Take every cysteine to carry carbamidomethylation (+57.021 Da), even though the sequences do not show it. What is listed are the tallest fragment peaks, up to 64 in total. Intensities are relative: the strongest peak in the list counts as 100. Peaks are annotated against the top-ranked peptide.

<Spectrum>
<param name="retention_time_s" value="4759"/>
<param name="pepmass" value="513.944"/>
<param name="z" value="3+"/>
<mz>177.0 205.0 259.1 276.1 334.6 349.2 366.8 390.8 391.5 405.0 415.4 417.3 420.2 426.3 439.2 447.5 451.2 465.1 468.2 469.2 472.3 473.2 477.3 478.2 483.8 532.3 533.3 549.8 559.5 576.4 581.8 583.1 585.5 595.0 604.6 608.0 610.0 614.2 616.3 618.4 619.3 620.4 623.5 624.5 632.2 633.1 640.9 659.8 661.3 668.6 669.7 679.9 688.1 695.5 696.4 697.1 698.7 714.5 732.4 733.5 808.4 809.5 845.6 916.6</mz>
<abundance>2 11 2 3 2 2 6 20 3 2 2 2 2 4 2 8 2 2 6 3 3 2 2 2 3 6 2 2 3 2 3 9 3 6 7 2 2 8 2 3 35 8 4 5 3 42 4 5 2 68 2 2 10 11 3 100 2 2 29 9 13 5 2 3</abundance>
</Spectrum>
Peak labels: 697.1 y13++ or b13++ | 668.6 y12++ | 633.1 y11++ | 619.3 y5 | 732.4 y6 | 808.4 b8 | 205.0 b2 | 695.5 b7 | 688.1 b13-H2O++ or y13-H2O++ | 583.1 b11++ | 733.5 y6 isotope | 620.4 y5 isotope | 604.6 y10++ | 532.3 y4 | 468.2 a5 | 809.5 b8 isotope | 696.4 b7 isotope | 916.6 y8 | 276.1 b3 | 845.6 y7 | 533.3 y4 isotope
Match: FGAGYKAILSRVEE
ID confidence: confident, 99%
Modifications: none; Elemental formula: C70H110N18O21; Monoisotopic mass: 1538.8093 Da; Intensity explained: 73%; Bond coverage: 9 of 13; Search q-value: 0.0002

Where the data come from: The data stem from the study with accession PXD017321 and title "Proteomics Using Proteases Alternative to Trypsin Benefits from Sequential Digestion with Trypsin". This one is from Schizosaccharomyces pombe OY26. Experimental condition: strain: oy26; material: whole cell lysate; extract: in-gel digest with GluC. Digestion of the proteins employed Glu-C. Recorded with CID fragmentation (instrument: LTQ Orbitrap Elite). Fragments were measured at unit resolution, so match them within 0.5 m/z.